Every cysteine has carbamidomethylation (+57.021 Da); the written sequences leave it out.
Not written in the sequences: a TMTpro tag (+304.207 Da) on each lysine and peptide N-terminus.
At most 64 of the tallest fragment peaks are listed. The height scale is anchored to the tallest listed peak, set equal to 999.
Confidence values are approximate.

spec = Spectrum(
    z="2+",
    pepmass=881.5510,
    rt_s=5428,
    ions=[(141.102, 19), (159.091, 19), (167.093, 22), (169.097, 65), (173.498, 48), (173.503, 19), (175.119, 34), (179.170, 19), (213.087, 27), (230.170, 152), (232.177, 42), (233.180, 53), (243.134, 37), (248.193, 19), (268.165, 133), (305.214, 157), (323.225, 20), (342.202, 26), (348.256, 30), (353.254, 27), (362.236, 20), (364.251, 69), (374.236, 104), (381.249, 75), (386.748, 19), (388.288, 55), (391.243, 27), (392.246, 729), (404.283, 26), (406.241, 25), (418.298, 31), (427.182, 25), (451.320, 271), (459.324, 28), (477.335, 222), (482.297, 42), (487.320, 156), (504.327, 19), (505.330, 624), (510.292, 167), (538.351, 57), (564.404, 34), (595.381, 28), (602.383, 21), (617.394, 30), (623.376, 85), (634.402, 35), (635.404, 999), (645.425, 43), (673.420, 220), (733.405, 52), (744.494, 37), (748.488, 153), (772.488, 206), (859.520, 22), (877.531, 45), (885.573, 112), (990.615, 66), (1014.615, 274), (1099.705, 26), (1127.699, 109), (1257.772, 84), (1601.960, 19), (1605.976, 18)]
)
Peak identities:
451.320: y1 +K
538.351: y2 +S
635.404: y3 +P
748.488: y4 +I
877.531: y5 +E
990.615: y6 +L
1257.772: y9 +PAV
392.246: b1 +S
505.330: b2 +I
602.383: b3 +P
673.420: b4 +A
772.488: b5 +V
885.573: b6 +L
1014.615: b7 +E
1127.699: b8 +I
617.394: y3-H2O
859.520: y5-H2O
487.320: b2-H2O
364.251: a1
477.335: a2
645.425: a4
744.494: a5
1099.705: a8
141.102: PA-CO internal
169.097: PA internal
243.134: LE internal
268.165: PAV internal
342.202: VLE internal
381.249: IPAV internal
510.292: PAVLE internal
623.376: PAVLEI internal
305.214: cleaved tag
Assignment: SIPAVLEIPSK [confident]
Mods: only the fixed ones; Elemental formula: C69[13C]14H142N14[15N]4O22; Precursor mass error: -1.3 ppm; Explained intensity: 82%; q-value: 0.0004

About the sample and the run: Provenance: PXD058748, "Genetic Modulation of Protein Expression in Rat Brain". Origin (species): Rattus norvegicus. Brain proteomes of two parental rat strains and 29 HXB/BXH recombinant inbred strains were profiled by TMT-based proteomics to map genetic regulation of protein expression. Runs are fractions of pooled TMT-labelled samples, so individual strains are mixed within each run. Sample details: material: whole brain. Proteins were subjected to digestion with trypsin. Mass spectrometer: Orbitrap Fusion. Fragmentation method: HCD.